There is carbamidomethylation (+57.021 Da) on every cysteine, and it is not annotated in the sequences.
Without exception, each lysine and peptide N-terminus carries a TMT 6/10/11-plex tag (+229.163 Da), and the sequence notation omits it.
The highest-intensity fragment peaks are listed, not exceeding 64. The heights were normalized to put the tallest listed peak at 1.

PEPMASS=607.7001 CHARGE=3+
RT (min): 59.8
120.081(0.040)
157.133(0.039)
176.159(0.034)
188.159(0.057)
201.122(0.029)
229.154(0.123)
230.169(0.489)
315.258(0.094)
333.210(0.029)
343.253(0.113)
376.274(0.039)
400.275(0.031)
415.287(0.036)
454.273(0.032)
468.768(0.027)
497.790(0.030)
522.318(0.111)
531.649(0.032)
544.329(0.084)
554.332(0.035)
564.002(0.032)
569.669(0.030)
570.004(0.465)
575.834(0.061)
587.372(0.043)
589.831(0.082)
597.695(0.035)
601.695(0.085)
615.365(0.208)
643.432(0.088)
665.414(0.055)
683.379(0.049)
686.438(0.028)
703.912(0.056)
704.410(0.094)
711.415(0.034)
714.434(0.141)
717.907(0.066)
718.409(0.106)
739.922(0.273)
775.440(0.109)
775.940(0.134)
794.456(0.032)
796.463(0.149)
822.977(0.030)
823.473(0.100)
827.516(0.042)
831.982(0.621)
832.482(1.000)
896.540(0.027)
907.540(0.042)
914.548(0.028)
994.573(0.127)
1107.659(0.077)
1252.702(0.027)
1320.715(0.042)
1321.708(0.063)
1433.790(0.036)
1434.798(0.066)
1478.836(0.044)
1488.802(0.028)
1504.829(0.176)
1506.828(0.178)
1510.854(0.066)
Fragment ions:
mz,ion
229.15,y2 +PL
643.43,y4 +GK
794.46,y5 +E[Cation:Na]
907.54,y6 +L
454.27,y6++
994.57,y7 +S
497.79,y7++
1107.66,y8 +I
554.33,y8++
711.42,y12++
1478.84,y13 +G
739.92,y13++
343.25,b1 +L
400.28,b2 +G
544.33,b4 +GS
615.37,b5 +A
714.43,b6 +V
827.52,b7 +I
914.55,b8 +S
896.54,b8-H2O
315.26,a1
587.37,a5
686.44,a6
601.70,prec-H2O+++
230.17,cleaved tag
Proposed peptides:
1) LGGSAVISLEGKPL and a sodium ion in place of a proton (+21.982 Da), position not fixed by the fragments [fairly confident]
Protein match: Cofilin-1 (CFL1, P23528)
Measured neutral mass: 1820.078 Da

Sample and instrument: Sample: Homo sapiens. Conditions of this sample: strain: A549; material: cells; time: 3 days after transfection; medium: DMEM with 10% fetal calf serum; mixed conditions: siControl and siKMT9alpha knock-down, 4 replicates each. Protein digestion was performed with trypsin. The measurements used Q Exactive as the mass spectrometer and HCD for fragmentation.